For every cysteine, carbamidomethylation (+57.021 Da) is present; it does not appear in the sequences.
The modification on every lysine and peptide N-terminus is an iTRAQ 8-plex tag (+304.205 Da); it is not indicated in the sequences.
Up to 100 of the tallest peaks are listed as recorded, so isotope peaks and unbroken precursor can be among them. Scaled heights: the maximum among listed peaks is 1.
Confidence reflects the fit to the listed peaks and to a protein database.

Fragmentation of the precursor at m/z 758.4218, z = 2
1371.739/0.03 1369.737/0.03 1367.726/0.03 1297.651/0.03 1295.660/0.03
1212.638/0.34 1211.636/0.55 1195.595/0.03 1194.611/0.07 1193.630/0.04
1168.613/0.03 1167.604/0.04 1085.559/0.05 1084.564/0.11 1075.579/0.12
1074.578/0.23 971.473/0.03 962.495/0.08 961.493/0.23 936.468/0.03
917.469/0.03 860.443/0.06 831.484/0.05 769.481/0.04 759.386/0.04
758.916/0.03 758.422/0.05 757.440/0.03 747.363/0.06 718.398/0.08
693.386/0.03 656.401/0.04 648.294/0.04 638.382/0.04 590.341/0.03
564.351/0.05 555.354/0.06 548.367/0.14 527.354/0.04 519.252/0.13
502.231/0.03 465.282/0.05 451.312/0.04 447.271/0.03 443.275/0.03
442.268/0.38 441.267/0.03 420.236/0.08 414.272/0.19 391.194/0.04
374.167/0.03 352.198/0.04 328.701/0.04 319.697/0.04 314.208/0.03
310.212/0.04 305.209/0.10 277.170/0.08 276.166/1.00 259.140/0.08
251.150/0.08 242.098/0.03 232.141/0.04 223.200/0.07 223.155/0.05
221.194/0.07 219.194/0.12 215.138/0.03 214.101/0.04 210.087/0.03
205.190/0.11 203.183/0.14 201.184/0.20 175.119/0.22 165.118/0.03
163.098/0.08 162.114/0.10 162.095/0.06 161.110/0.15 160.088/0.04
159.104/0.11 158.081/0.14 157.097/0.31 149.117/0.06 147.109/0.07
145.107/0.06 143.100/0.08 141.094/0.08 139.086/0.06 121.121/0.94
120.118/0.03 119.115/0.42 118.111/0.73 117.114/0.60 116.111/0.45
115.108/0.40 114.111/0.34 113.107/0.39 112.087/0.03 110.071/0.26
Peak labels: 175.119 -> y(1) | 276.166 -> y(2) | 391.194 -> y(3) | 519.252 -> y(4) | 648.294 -> y(5) | 747.363 -> y(6) | 860.443 -> y(7) | 961.493 -> y(8) | 1074.578 -> y(9) | 442.268 -> b(1) | 555.354 -> b(2) | 656.401 -> b(3) | 769.481 -> b(4) | 259.140 -> y(2)-NH3 | 374.167 -> y(3)-NH3 | 502.231 -> y(4)-NH3 | 414.272 -> a(1) | 527.354 -> a(2) | 758.422 -> parent++ | 215.138 -> internal-IT | 314.208 -> internal-TLV | 110.071 -> immonium H | 112.087 -> immonium R-NH3 | 113.107 -> tag reporter | 114.111 -> tag reporter | 115.108 -> tag reporter | 116.111 -> tag reporter | 117.114 -> tag reporter | 118.111 -> tag reporter | 119.115 -> tag reporter | 120.118 -> tag reporter | 121.121 -> tag reporter | 277.170 -> y(2) iso1 | 443.275 -> b(1) iso1 | 962.495 -> y(8) iso1 | 1075.579 -> y(9) iso1
Suggested sequence: HITLVEQDTR (confidence 0.99)
Modified residues: only the fixed ones
Cleavages seen: 9 of 9
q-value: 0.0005
From protein: Urea transporter (PHATRDRAFT_20424, B7FZW5)
Taxon: Phaeodactylum tricornutum
Observed mass: 1514.829 Da

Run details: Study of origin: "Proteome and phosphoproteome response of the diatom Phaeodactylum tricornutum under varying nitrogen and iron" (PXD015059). The sample under study is from Phaeodactylum tricornutum. Recorded for this sample: material: cells. Protease: trypsin. Instrument for these spectra: LTQ Orbitrap Velos.